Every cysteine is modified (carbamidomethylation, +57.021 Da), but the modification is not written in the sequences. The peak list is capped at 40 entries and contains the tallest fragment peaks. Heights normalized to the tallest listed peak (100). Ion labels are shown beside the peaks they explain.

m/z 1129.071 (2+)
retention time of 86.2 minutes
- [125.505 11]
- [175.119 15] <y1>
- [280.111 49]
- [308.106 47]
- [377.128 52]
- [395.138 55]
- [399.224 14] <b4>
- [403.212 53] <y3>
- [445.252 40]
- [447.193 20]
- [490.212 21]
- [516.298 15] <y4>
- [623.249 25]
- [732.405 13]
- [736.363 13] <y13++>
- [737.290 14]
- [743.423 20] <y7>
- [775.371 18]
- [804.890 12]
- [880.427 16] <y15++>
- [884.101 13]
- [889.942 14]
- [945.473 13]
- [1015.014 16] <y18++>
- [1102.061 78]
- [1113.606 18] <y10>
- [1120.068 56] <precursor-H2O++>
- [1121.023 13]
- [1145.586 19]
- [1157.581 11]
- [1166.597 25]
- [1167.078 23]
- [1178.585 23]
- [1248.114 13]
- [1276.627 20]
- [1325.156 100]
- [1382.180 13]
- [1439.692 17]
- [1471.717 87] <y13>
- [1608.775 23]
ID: EVGLVCKNEDQEIGGIIPMR
Conf.: 90%
Modified residues: only the fixed ones | Chemical formula: C95H161N27O32S2 | Calculated mass: 2256.1242 Da | Matched intensity: 29% | Cleavages seen: 9 of 19 | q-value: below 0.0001 | Protein's organism: Mus musculus

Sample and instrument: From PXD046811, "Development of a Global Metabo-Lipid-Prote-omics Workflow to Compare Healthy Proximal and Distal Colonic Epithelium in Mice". The specimen is from Mus musculus. Sample details: genotype: wild type; health: healthy. Protease used: trypsin. Instrument: Q Exactive HF-X; fragmentation: HCD.